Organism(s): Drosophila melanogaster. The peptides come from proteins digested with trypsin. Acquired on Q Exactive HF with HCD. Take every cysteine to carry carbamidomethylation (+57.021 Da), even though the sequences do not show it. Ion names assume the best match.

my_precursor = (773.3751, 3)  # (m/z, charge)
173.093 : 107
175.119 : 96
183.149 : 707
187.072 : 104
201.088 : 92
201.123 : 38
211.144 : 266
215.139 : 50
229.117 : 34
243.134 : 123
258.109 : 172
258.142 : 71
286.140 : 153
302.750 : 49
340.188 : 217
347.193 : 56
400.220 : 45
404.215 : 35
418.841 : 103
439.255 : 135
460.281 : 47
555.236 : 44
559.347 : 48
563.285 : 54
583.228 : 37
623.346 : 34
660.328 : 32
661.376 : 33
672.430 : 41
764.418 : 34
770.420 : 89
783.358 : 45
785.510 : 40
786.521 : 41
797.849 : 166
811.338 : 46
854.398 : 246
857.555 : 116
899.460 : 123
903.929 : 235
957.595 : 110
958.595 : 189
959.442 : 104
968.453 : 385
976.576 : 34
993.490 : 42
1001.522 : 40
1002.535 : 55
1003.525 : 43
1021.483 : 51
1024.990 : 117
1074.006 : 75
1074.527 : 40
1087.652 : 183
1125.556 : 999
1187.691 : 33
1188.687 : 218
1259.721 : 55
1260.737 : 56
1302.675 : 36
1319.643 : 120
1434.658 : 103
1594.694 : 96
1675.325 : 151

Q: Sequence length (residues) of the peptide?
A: 20 residues in total.

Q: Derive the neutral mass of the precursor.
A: 2317.103 Da, obtained as 3 × (m/z − 1.00728).

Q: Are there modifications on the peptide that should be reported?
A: No.

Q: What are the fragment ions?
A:
175.119 → y1 +R
623.346 → y5
770.420 → y6 +F
899.460 → y7 +E
1125.556 → y9 +PE
563.285 → y9(2+)
1319.643 → y11 +GH
660.328 → y11(2+)
1434.658 → y12 +D
1594.694 → y13 +C
797.849 → y13(2+)
854.398 → y14(2+) +L
903.929 → y15(2+) +V
968.453 → y16(2+) +E
1024.990 → y17(2+) +I
173.093 → b2 +AT
959.442 → y16-18(2+)
183.149 → internal PI-28
201.123 → internal EV-28
211.144 → internal PI
215.139 → internal IE-28
229.117 → internal EV
243.134 → internal IE
340.188 → internal PIE
439.255 → internal PIEV

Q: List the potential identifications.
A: ATPIEVLCDGHPEEFATYLR [very high]
Further peaks fit a co-eluting peptide: VGEATETALIVLAEK, charge 2, m/z 772.43; its peaks: b3 286.140, y3 347.193, y5 559.347, y6 672.430, y7 785.510, y9 957.595, y11 1187.691